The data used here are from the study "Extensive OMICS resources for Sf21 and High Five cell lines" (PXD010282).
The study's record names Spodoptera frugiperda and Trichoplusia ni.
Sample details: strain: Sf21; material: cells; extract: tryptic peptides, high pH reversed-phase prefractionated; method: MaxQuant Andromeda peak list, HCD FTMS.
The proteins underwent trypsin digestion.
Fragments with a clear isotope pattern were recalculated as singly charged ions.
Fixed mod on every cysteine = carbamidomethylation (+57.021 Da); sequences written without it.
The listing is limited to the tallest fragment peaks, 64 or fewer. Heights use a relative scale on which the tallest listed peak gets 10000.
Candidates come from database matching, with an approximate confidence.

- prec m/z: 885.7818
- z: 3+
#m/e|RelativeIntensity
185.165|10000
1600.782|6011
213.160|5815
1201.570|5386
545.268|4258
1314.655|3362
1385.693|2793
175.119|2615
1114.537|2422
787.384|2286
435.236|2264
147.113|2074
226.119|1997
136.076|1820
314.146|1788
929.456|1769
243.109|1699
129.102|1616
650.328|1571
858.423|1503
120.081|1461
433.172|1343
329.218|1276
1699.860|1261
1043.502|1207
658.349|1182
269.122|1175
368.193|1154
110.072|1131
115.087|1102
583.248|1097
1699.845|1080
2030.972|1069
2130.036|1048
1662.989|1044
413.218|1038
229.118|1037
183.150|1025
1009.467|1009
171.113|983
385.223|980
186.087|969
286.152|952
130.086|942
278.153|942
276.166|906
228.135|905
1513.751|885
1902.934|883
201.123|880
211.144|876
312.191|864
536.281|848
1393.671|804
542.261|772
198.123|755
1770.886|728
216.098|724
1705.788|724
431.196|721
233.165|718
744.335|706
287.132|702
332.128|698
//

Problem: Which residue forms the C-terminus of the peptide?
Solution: Arginine (R)

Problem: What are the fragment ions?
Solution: 175.12: y1 +R, 435.24: y3 +PY, 536.28: y4 +T, 650.33: y5 +N, 787.38: y6 +H, 858.42: y7 +A, 929.46: y8 +A, 1043.50: y9 +N, 1114.54: y10 +A, 1201.57: y11 +S, 1314.66: y12 +L, 1385.69: y13 +A, 1513.75: y14 +Q, 1600.78: y15 +S, 1699.85: y16 +V, 1770.89: y17 +A, 2030.97: y19 +EM, 2130.04: y20 +V, 213.16: b2 +LV, 185.17: a2, 171.11: internal VA, 186.09: internal AN, 201.12: internal LS, 216.10: internal SQ, 228.14: internal VAG, 229.12: internal VE, 243.11: internal AGGG, 332.13: internal EMA, 431.20: internal AVEM, 110.07: imm H, 136.08: imm Y

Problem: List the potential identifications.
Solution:
- LVAGGGAVEMAVSQALSANAAHNTPYR (0.99)

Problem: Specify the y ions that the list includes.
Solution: y1, y3, y4, y5, y6, y7, y8, y9, y10, y11, y12, y13, y14, y15, y16, y17, y19 and y20.

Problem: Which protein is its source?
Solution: T-complex protein 1 subunit gamma (LOC118274007, A0A2H1VVJ7, Spodoptera frugiperda), residues 408 to 434.

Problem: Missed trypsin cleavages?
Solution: There are none.